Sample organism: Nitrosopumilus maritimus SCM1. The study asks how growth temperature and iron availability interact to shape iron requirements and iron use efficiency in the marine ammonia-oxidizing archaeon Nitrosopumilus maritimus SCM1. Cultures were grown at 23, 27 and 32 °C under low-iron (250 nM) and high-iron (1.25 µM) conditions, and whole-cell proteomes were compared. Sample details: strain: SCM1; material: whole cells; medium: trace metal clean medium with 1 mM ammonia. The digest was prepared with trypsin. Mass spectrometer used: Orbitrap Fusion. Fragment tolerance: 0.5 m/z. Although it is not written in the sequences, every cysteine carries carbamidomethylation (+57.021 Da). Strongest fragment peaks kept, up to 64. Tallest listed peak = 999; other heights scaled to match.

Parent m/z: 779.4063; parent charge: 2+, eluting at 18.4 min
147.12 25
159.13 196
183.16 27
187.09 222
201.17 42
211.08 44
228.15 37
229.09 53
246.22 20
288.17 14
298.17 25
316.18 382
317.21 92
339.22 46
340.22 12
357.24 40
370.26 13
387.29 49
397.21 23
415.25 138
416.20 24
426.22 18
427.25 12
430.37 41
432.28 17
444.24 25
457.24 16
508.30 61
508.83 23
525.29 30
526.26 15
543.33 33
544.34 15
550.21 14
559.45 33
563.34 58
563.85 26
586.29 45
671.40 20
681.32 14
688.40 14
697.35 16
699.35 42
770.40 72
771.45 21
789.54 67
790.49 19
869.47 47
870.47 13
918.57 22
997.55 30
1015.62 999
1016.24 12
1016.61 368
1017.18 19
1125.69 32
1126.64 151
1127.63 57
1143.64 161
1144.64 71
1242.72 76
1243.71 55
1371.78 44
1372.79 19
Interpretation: SVEVQPETEEIAVK, probability 99%
PTMs: none
Elemental formula: C67H112N16O26
Source protein: Uncharacterized protein (Nmar_1599, A9A617)
Protein positions: 75-88
Assignments: 147.12 (y1+ +K) | 246.22 (y2+ +V) | 430.37 (y4+ +IA) | 559.45 (y5+ +E) | 688.40 (y6+ +E) | 789.54 (y7+ +T) | 918.57 (y8+ +E) | 1015.62 (y9+ +P) | 508.30 (y9++) | 1143.64 (y10+ +Q) | 1242.72 (y11+ +V) | 1371.78 (y12+ +E) | 187.09 (b2+ +SV) | 316.18 (b3+ +E) | 415.25 (b4+ +V) | 543.33 (b5+ +Q) | 870.47 (b8+ +PET) | 228.15 (y2-H2O+) | 671.40 (y6-NH3+) | 997.55 (y9-H2O+) | 1125.69 (y10-H2O+) | 1126.64 (y10-NH3+) | 563.34 (y10-H2O++) | 298.17 (b3-H2O+) | 397.21 (b4-H2O+) | 525.29 (b5-H2O+) | 159.13 (a2+) | 288.17 (a3+) | 387.29 (a4+) | 416.20 (b4+ isotope) | 544.34 (b5+ isotope) | 790.49 (y7+ isotope) | 1127.63 (y10-NH3+ isotope) | 1144.64 (y10+ isotope) | 1243.71 (y11+ isotope) | 1372.79 (y12+ isotope)